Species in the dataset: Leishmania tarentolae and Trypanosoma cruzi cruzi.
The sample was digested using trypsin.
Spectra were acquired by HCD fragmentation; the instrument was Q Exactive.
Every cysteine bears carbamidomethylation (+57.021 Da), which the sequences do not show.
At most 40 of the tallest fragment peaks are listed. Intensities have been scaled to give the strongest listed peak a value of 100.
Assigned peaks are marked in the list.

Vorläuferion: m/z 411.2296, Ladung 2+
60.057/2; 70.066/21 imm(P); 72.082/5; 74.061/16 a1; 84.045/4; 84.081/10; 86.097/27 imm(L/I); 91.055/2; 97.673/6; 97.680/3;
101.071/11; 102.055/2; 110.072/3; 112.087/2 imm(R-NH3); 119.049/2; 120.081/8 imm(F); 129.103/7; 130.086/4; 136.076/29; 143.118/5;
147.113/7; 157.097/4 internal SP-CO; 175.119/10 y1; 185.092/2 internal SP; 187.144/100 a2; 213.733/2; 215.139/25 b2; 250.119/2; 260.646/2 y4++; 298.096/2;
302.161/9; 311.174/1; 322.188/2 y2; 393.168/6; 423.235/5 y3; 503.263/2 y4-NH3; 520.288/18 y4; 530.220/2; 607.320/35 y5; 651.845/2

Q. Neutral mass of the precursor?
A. The expression (m/z − 1.00728) × 2 evaluates to 820.445 Da.

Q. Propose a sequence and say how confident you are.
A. TLSPTFR
Chance of being right: 0.99

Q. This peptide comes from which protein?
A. Uncharacterized protein (LtaPh_3634500, A0A640KUI5, Leishmania tarentolae), residues 90 to 96.

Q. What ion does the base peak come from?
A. The ion a2 accounts for m/z 187.144: the first 2 residues (TL), charge 1+, minus CO.